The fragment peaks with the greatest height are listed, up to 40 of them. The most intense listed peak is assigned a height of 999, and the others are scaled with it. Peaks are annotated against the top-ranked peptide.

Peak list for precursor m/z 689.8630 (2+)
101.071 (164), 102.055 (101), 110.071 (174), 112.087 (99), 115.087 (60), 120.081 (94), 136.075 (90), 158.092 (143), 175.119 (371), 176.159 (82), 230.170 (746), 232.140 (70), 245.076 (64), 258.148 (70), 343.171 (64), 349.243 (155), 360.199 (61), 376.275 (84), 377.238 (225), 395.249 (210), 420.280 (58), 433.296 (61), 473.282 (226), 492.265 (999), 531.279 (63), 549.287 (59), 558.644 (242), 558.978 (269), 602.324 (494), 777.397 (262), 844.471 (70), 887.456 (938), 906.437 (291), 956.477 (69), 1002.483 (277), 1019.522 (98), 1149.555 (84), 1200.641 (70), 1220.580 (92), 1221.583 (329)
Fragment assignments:
imm(Q): 101.071
imm(E): 102.055
imm(R-NH3): 112.087
imm(F): 120.081
y1-NH3: 158.092
y1: 175.119
tag ion: 230.170
y2: 232.140
internal DE: 245.076
y3-NH3: 343.171
a1: 349.243
y3: 360.199
b1: 377.238
y4: 473.282
b2: 492.265
b3-H2O: 531.279
b3: 549.287
y5: 602.324
b5: 777.397
y8: 887.456
b6: 906.437
y9: 1002.483
b7: 1019.522
Ranked matches:
  [TMT6plex]-FN[Deamidated]GLDELQGR | high
Chemical formula: C57[13C]4H96N15[15N]O20 | Protein match: Talin (NEMVEDRAFT_v1g159935, A7RL15) | Protein positions: 296-305 | Organism: Nematostella vectensis | Neutral mass: 1377.711 Da

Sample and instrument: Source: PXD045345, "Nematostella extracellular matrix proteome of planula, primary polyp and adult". Origin (species): Nematostella vectensis. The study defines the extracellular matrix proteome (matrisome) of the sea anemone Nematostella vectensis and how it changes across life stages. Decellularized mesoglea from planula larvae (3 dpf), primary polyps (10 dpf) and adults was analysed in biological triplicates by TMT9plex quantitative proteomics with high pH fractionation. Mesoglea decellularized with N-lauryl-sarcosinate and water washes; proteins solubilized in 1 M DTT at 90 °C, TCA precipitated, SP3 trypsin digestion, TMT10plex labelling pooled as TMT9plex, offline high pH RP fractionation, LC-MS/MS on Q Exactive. Recorded for this sample: material: decellularized mesoglea (extracellular matrix). The proteins had been digested by trypsin. MS/MS acquired on Q Exactive.